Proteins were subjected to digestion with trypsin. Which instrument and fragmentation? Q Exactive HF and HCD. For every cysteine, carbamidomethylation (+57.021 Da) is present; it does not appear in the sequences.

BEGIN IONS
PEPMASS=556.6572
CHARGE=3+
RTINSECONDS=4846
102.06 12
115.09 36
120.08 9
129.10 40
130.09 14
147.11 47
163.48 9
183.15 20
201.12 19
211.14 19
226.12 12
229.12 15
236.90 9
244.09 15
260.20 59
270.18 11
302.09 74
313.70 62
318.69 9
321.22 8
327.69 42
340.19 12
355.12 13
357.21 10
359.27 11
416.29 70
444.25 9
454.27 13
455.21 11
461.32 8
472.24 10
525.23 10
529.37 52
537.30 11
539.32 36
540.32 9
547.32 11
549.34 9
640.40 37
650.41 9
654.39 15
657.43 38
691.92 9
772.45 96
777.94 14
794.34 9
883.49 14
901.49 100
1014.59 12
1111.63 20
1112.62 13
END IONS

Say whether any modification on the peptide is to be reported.
No modification to report.

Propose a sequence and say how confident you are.
1. IDKTVPLEDQLGVLK, probability 99%

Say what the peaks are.
901.49 = y(8)+; 772.45 = y(7)+; 416.29 = y(4)+; 260.20 = y(2)+; 529.37 = y(5)+; 147.11 = y(1)+; 327.69 = b(6)++; 129.10 = y(1)-H2O+; 657.43 = y(6)+; 640.40 = y(6)-NH3+; 539.32 = b(5)-H2O+; 183.15 = int(PL-CO); 1111.63 = y(10)+; 201.12 = a(2)+; 211.14 = int(PL); 229.12 = b(2)+; 244.09 = int(DQ); 654.39 = b(6)+; 777.94 = y(14)++; 130.09 = y(1)-NH3+; 883.49 = y(8)-H2O+; 102.06 = imm E; 1014.59 = y(9)+; 340.19 = b(3)-NH3+; 270.18 = int(LGV); 455.21 = int(PLED); 359.27 = y(3)+; 547.32 = y(10)-H2O++; 357.21 = b(3)+; 444.25 = int(DKTV); 318.69 = b(6)-H2O++

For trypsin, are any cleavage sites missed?
Total missed: 1 (after K3).